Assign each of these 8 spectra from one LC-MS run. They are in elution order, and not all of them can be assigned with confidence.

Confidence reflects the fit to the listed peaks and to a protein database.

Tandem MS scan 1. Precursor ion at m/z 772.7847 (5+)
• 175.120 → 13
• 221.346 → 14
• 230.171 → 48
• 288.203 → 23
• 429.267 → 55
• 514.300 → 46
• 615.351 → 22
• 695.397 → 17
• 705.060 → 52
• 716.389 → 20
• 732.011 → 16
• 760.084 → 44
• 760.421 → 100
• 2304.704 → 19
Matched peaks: 175.120 is y1 +R; 288.203 is y2 +I; 514.300 is y4 +PE; 615.351 is y5 +T; 429.267 is b2 +(tmt)-AQ; 230.171 is tag ion
Best candidate: (tmt)-AQPS(ph)DNAPEK(tmt)GNK(tmt)SPSPPPDGS(ph)PAATPEIR
Match confidence: 20%
Competing matches: (tmt)-AQPS(ph)DNAPEK(tmt)GNK(tmt)SPS(ph)PPPDGSPAATPEIR - 10%; (tmt)-AQPS(ph)DNAPEK(tmt)GNK(tmt)S(ph)PSPPPDGSPAATPEIR - 10%; (tmt)-AQPSDNAPEK(tmt)GNK(tmt)SPS(ph)PPPDGS(ph)PAATPEIR - 5%
Too few site-determining ions to place the modification firmly.
Measured neutral mass: 3858.887 Da

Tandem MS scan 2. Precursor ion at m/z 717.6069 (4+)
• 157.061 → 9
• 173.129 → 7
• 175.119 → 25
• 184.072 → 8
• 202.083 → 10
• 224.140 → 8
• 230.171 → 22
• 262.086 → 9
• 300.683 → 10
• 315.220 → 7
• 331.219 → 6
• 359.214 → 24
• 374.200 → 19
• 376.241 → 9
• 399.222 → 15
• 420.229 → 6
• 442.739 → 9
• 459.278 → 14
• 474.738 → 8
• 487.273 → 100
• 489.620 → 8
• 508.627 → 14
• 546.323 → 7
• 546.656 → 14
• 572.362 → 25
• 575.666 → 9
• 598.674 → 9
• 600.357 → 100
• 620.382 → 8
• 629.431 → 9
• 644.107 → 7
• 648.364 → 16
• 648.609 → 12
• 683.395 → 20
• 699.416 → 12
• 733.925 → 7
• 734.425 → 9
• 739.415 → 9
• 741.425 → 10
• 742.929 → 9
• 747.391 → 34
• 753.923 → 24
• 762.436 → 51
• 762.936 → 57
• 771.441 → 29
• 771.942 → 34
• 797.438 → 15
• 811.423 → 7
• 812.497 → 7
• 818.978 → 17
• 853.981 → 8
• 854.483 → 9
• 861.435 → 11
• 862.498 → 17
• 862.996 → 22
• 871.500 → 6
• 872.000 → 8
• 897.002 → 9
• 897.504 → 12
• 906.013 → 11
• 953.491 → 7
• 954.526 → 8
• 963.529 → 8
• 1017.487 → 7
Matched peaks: 175.119 is y1 +R; 629.431 is y3 +PK(tmt); 315.220 is y3²⁺; 359.214 is b1 +(tmt)-E; 487.273 is b2 +Q; 600.357 is b3 +L; 747.391 is b4 +M(ox); 861.435 is b5 +N; 812.497 is y5-H3PO4; 620.382 is y9-H3PO4²⁺; 699.416 is y11-H3PO4²⁺; 742.929 is y12-H3PO4²⁺; 771.441 is y13-H3PO4²⁺; 811.423 is y13-H2O²⁺; 871.500 is y15-H3PO4²⁺; 683.395 is b4-CH4SO; 797.438 is b5-CH4SO; 1017.487 is b7-H3PO4; 331.219 is a1; 459.278 is a2; 572.362 is a3; 184.072 is int(GSG-H2O); 202.083 is int(GSG); 262.086 is int(M(ox)N); 230.171 is tag ion; 771.942 is y13-H3PO4²⁺ iso1; 872.000 is y15-H3PO4²⁺ iso1
Best candidate: (tmt)-EQLM(ox)NS(ph)SLGSGTASLRS(ph)NPK(tmt)R
Match confidence: 50%
Competing matches: (tmt)-EQLM(ox)NSS(ph)LGSGTASLRS(ph)NPK(tmt)R - 25%; (tmt)-EQLM(ox)NS(ph)SLGSGTAS(ph)LRSNPK(tmt)R - 10%; (tmt)-EQLM(ox)NSS(ph)LGSGTAS(ph)LRSNPK(tmt)R - 5%
Too few site-determining ions to place the modification firmly.
Protein: Disks large homolog 4 (Dlg4, Q62108); Protein's organism: Mus musculus; Measured neutral mass: 2866.398 Da

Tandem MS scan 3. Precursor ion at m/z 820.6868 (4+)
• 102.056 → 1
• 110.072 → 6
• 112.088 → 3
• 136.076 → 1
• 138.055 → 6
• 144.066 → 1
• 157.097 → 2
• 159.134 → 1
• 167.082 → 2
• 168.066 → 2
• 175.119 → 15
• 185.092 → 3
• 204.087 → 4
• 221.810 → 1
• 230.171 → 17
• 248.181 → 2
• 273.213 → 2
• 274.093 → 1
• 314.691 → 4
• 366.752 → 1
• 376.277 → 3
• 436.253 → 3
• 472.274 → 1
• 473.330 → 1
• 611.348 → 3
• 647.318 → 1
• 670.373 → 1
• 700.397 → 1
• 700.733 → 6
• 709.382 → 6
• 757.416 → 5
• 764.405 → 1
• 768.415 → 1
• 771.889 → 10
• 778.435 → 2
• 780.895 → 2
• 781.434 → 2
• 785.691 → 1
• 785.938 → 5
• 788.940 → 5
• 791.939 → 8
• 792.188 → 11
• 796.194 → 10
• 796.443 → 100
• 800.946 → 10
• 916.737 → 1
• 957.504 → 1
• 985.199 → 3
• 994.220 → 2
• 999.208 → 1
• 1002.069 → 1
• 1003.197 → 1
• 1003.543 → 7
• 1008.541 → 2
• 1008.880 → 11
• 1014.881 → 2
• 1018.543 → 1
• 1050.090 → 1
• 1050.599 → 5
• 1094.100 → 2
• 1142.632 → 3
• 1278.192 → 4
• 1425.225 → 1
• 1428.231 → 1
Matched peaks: 175.119 is y1 +R; 957.504 is y11²⁺; 472.274 is b4; 314.691 is b5²⁺ +R; 1050.090 is y14-H3PO4²⁺; 611.348 is b5-NH3; 273.213 is a1; 796.194 is precursor-H3PO4⁴⁺; 102.056 is immonium E; 112.088 is immonium R-NH3; 230.171 is tag ion
Best candidate: (tmt)-AGGGRPSSPSPSVVS(ph)EK(tmt)EK(tmt)EELER
Match confidence: 40%
Competing matches: (tmt)-AGGGRPSSPSPS(ph)VVSEK(tmt)EK(tmt)EELER - 10%; (tmt)-AGGGRPSS(ph)PSPSVVSEK(tmt)EK(tmt)EELER - 5%
Too few site-determining ions to place the modification firmly.
Measured neutral mass: 3278.718 Da

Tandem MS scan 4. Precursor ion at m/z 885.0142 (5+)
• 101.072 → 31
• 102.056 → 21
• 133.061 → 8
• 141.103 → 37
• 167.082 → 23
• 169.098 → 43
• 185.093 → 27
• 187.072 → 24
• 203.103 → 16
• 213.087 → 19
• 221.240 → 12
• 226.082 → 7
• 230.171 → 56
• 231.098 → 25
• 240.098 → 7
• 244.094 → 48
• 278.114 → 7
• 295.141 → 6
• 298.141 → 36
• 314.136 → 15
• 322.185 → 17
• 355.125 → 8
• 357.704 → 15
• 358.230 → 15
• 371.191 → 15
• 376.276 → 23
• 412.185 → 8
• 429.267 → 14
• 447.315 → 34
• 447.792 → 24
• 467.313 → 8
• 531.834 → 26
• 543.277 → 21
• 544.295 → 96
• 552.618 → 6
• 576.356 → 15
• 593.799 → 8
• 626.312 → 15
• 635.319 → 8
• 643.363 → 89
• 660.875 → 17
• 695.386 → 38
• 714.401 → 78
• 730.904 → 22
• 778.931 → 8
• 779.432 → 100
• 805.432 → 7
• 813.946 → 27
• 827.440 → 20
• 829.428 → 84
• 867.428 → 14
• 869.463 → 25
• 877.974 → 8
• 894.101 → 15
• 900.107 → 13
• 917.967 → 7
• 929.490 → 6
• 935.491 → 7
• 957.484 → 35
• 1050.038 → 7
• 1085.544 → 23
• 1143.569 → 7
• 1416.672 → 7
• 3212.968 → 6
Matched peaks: 376.276 is y1 +K(tmt); 447.315 is y2 +A; 576.356 is y3 +E; 467.313 is y4²⁺ +K(tmt); 531.834 is y5²⁺ +E; 660.875 is y7²⁺ +EE; 552.618 is y10³⁺ +PAS(ph); 358.230 is b1 +(tmt)-Q; 429.267 is b2 +A; 544.295 is b3 +D; 643.363 is b4 +V; 714.401 is b5 +A; 829.428 is b6 +D; 957.484 is b7 +Q; 1085.544 is b8 +Q; 1416.672 is b11 +TTE; 695.386 is y8-H3PO4²⁺; 730.904 is y9-H3PO4²⁺; 779.432 is y10-H3PO4²⁺; 929.490 is a7; 141.103 is int(PA-CO); 169.098 is int(PA); 185.093 is int(TT-H2O); 187.072 is int(AD); 203.103 is int(TT); 213.087 is int(TE-H2O); 231.098 is int(TE); 244.094 is int(DQ); 298.141 is int(PAE); 412.185 is int(PAEN); 101.072 is immonium Q; 102.056 is immonium E; 230.171 is tag ion
Best candidate: (tmt)-QADVADQQTTELPAENGETENQS(ph)PAS(ph)EEEK(tmt)EAK(tmt)
Match confidence: 60%
Competing matches: (tmt)-QADVADQQTT(ph)ELPAENGETENQSPAS(ph)EEEK(tmt)EAK(tmt) - 25%; (tmt)-QADVADQQTTELPAENGET(ph)ENQSPAS(ph)EEEK(tmt)EAK(tmt) - 15%
Too few site-determining ions to place the modification firmly.
Protein: Non-histone chromosomal protein HMG-14 (Hmgn1, P18608); Protein's organism: Mus musculus; Measured neutral mass: 4420.035 Da

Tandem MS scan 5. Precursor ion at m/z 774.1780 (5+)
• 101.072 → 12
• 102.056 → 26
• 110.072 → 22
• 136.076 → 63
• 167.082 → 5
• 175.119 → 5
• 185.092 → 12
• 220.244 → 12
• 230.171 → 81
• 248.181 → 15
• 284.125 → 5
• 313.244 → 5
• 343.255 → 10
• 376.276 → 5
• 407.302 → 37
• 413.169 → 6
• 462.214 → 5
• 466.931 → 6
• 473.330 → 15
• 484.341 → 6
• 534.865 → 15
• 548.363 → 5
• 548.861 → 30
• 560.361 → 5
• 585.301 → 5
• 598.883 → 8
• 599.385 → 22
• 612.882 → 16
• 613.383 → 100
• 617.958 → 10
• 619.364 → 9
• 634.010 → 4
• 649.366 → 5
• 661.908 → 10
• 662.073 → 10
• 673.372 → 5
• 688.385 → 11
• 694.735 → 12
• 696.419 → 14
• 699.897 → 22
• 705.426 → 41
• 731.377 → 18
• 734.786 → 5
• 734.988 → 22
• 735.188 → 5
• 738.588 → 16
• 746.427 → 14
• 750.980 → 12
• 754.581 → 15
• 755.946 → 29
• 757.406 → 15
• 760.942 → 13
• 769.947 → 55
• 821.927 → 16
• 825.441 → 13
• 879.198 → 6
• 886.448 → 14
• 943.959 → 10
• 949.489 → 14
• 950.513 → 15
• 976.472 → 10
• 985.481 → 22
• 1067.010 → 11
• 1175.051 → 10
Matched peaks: 619.364 is y3 +K(tmt)QD; 462.214 is y5²⁺ +HS(ph); 343.255 is b1 +(tmt)-L; 407.302 is b3²⁺ +LK(tmt); 484.341 is b5²⁺ +PG; 548.861 is b6²⁺ +E; 613.383 is b7²⁺ +E; 661.908 is b8²⁺ +P; 688.385 is y4-H3PO4; 825.441 is y5-H3PO4; 649.366 is y7-H3PO4²⁺; 699.897 is y8-H3PO4²⁺; 757.406 is y9-H3PO4²⁺; 821.927 is y10-H3PO4²⁺; 886.448 is y11-H3PO4²⁺; 943.959 is y12-H3PO4²⁺; 696.419 is b9-H3PO4²⁺; 760.942 is b10-H3PO4²⁺; 950.513 is b13-H3PO4²⁺; 754.581 is precursor-H3PO4⁵⁺; 284.125 is int(PGE); 413.169 is int(PGEE); 101.072 is immonium Q; 102.056 is immonium E; 110.072 is immonium H; 136.076 is immonium Y; 230.171 is tag ion
Best candidate: (tmt)-LLK(tmt)PGEEPS(ph)EYTDEEDTK(tmt)DHS(ph)K(tmt)QD
Match confidence: 65%
Competing matches: (tmt)-LLK(tmt)PGEEPSEYT(ph)DEEDTK(tmt)DHS(ph)K(tmt)QD - 30%
Too few site-determining ions to place the modification firmly.
Protein: Membrane-associated progesterone receptor component 2 (Pgrmc2, Q80UU9); Protein's organism: Mus musculus; Measured neutral mass: 3865.854 Da

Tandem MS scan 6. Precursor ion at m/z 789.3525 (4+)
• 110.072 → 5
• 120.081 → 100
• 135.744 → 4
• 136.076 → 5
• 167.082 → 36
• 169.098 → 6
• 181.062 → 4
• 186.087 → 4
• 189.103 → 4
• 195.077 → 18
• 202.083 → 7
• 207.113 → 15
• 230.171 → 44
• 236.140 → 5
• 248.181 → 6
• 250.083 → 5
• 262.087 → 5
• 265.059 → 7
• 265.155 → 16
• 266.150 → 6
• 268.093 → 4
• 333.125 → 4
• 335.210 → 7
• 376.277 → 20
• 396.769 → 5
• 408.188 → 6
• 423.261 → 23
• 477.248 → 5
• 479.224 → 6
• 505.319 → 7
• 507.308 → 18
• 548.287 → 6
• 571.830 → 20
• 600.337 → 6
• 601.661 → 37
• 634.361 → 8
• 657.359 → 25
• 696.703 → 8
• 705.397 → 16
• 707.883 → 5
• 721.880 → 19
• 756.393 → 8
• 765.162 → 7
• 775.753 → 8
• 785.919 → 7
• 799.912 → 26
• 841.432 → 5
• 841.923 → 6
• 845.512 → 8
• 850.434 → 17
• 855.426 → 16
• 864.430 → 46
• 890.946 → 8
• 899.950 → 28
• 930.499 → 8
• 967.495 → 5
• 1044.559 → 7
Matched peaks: 265.155 is y2 +FV; 845.512 is b3 +(tmt)-EK(tmt)E; 423.261 is b3²⁺; 507.308 is b5²⁺ +PA; 571.830 is b6²⁺ +E; 600.337 is b7²⁺ +G; 657.359 is b8²⁺ +N; 721.880 is b9²⁺ +E; 756.393 is b10-H3PO4²⁺; 799.912 is b11-H3PO4²⁺; 864.430 is b12-H3PO4²⁺; 899.950 is b13-H3PO4²⁺; 169.098 is int(PA); 186.087 is int(NA); 202.083 is int(NS); 262.087 is int(M(ox)N); 265.059 is int(PS(ph)); 333.125 is int(NAM(ox)); 120.081 is immonium F; 230.171 is tag ion
Best candidate: (tmt)-EK(tmt)EPAEGNES(ph)SEAPS(ph)PVNAM(ox)NSFV
Match confidence: 60%
Competing matches: (tmt)-EK(tmt)EPAEGNES(ph)SEAPSPVNAM(ox)NS(ph)FV - 15%; (tmt)-EK(tmt)EPAEGNESS(ph)EAPS(ph)PVNAM(ox)NSFV - 10%
Too few site-determining ions to place the modification firmly.
Protein: Neuronal cell adhesion molecule (Nrcam, Q810U4); Protein's organism: Mus musculus; Measured neutral mass: 3153.381 Da

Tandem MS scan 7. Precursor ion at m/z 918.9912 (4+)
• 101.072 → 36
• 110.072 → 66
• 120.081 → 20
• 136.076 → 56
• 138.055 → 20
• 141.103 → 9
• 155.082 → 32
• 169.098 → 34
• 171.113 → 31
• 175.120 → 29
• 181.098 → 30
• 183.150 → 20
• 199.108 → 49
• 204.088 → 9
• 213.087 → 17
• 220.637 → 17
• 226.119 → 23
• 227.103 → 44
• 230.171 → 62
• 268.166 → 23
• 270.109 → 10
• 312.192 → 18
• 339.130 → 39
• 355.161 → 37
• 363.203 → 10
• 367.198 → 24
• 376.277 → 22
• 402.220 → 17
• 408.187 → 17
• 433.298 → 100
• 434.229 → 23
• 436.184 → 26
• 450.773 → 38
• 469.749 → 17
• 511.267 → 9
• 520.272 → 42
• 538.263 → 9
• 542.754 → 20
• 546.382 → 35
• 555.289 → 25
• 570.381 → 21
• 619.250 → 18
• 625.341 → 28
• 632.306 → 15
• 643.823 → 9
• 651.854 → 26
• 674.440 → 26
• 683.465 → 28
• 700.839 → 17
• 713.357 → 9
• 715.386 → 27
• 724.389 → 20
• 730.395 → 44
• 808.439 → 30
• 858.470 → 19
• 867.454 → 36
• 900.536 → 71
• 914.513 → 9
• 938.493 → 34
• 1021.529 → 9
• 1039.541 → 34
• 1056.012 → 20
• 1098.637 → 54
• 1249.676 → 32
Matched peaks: 376.277 is y1 +K(tmt); 433.298 is y2 +G; 546.382 is y3 +I; 674.440 is y4 +Q; 900.536 is y6 +PE; 450.773 is y6²⁺; 1098.637 is y8 +PT; 402.220 is b2 +(tmt)-GD; 730.395 is b5 +LSQ; 867.454 is b6 +H; 434.229 is b6²⁺; 938.493 is b7 +A; 469.749 is b7²⁺; 1039.541 is b8 +T; 520.272 is b8²⁺; 1249.676 is b10 +PL; 625.341 is b10²⁺; 724.389 is b12²⁺ +PT; 808.439 is b14²⁺ +PA; 914.513 is b16²⁺ +VL; 1021.529 is b8-H2O; 511.267 is b8-H2O²⁺; 715.386 is b12-H2O²⁺; 141.103 is int(PA-CO); 155.082 is int(PG); 169.098 is int(PA); 171.113 is int(AV); 181.098 is int(TP-H2O); 199.108 is int(TP); 227.103 is int(PE); 268.166 is int(PAV); 270.109 is int(PGD); 312.192 is int(TPL); 355.161 is int(PEQ); 367.198 is int(PTPA); 101.072 is immonium Q; 110.072 is immonium H; 230.171 is tag ion
Best candidate: (tmt)-GDLSQHATPLPTPAVLPGDS(ph)PITPTPEQIGK(tmt)
Match confidence: 65%
Competing matches: (tmt)-GDLSQHATPLPTPAVLPGDSPIT(ph)PTPEQIGK(tmt) - 30%
Too few site-determining ions to place the modification firmly.
Protein: Target of Myb1 membrane trafficking protein (Tom1, O88746); Protein's organism: Mus musculus; Measured neutral mass: 3671.936 Da

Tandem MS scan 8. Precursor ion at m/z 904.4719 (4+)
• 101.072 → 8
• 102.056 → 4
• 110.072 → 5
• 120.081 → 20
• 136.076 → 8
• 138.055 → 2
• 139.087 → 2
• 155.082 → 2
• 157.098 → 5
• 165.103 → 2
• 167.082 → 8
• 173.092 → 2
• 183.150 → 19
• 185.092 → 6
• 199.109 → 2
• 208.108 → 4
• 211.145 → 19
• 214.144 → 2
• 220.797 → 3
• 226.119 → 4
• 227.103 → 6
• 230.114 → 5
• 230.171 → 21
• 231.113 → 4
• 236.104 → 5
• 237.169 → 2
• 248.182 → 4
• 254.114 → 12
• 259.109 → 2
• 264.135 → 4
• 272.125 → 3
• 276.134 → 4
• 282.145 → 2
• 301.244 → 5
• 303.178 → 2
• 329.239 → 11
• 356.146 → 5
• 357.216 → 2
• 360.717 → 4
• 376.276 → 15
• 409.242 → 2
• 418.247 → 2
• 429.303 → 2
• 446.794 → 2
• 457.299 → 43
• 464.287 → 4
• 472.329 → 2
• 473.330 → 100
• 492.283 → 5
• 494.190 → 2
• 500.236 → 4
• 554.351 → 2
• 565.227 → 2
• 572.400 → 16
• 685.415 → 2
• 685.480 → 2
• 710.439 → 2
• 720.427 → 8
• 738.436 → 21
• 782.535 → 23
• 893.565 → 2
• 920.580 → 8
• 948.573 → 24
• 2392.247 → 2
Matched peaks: 376.276 is y1 +K(tmt); 473.330 is y2 +P; 237.169 is y2²⁺; 572.400 is y3 +V; 685.480 is y4 +I; 782.535 is y5 +P; 329.239 is b1 +(tmt)-V; 457.299 is b2 +Q; 554.351 is b3 +P; 738.436 is b5 +PS; 948.573 is b7 +PL; 893.565 is y6-NH3; 720.427 is b5-H2O; 301.244 is a1; 429.303 is a2; 710.439 is a5; 920.580 is a7; 155.082 is int(AT-H2O); 157.098 is int(PS-CO); 167.082 is int(PS-H2O); 173.092 is int(AT); 183.150 is int(PL-CO); 185.092 is int(PS); 199.109 is int(PE-CO); 211.145 is int(PL); 226.119 is int(QP); 227.103 is int(PE); 230.114 is int(TQ); 254.114 is int(PSS-H2O); 264.135 is int(PPS-H2O); 272.125 is int(PSS); 276.134 is int(QF); 282.145 is int(PPS); 356.146 is int(PEE); 492.283 is int(PPSPL); 500.236 is int(PSSID); 101.072 is immonium Q; 102.056 is immonium E; 120.081 is immonium F; 230.171 is tag ion
Best candidate: (tmt)-VQPPSPLPSSIDSNSS(ph)PEEATQFQPIVPK(tmt)
Match confidence: 40%
Competing matches: (tmt)-VQPPSPLPS(ph)SIDSNSSPEEATQFQPIVPK(tmt) - 15%; (tmt)-VQPPSPLPSS(ph)IDSNSSPEEATQFQPIVPK(tmt) - 10%; (tmt)-VQPPSPLPSSIDSNS(ph)SPEEATQFQPIVPK(tmt) - 10%
Too few site-determining ions to place the modification firmly.
Measured neutral mass: 3613.858 Da

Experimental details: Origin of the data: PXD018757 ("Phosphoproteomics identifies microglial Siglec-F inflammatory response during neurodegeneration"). The analysed material came from Mus musculus. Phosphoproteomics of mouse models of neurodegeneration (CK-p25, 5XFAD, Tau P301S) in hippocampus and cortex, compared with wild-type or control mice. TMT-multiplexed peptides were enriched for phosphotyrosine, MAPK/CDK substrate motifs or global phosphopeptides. Cleaved with trypsin. MS2 fragmentation method: HCD.